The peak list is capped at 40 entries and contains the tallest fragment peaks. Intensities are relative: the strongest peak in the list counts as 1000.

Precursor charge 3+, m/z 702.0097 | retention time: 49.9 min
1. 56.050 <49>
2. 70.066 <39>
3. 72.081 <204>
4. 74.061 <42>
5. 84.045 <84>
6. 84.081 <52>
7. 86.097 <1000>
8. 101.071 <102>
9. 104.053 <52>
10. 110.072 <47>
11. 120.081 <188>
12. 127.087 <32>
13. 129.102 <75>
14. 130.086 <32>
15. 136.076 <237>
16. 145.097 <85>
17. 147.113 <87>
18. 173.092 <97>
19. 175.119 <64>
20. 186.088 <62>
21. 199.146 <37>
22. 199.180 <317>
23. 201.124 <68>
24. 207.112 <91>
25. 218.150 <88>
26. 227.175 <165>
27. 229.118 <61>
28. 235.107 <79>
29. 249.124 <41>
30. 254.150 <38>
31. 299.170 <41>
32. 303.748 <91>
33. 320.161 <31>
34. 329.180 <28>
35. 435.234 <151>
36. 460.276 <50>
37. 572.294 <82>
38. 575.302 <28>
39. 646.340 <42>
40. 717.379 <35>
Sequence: QGISM(ox)HM(ox)QTLVEAADLEAK
Match confidence: 0.90
Alternatives: none close
Theoretical neutral mass: 2102.9976 Da
Bonds covered: 8 of 18
Precursor neutral mass: 2103.007 Da
Residues the ladder does not order: Q1-G2, S4-E12, L16-E17
Assigned peaks:
  86.097 immonium L/I
  72.081 immonium V
  101.071 a(1)+
  218.150 y(2)+
  147.113 y(1)+
  84.045 immonium E-H2O
  129.102 y(1)-H2O+
  201.124 y(2)-NH3+
  186.088 b(2)+
  229.118 int VE
  84.081 immonium K-NH3
  104.053 immonium M
  460.276 y(4)+
  110.072 immonium H
  74.061 y(1)++
  646.340 y(6)+
  299.170 b(3)+
  717.379 y(7)+
  130.086 y(1)-NH3+
  329.180 y(3)-H2O+
  575.302 y(5)+

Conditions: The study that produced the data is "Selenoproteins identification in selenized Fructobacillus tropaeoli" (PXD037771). Species sampled: Fructobacillus tropaeoli. The sample: strain: CRL 2034; material: cell-free extract; medium: MRSf; time: 24 h growth; extract: size-exclusion chromatography selenium peak fraction, trypsin digest. Digested with trypsin. These are HCD spectra acquired on Q Exactive HF.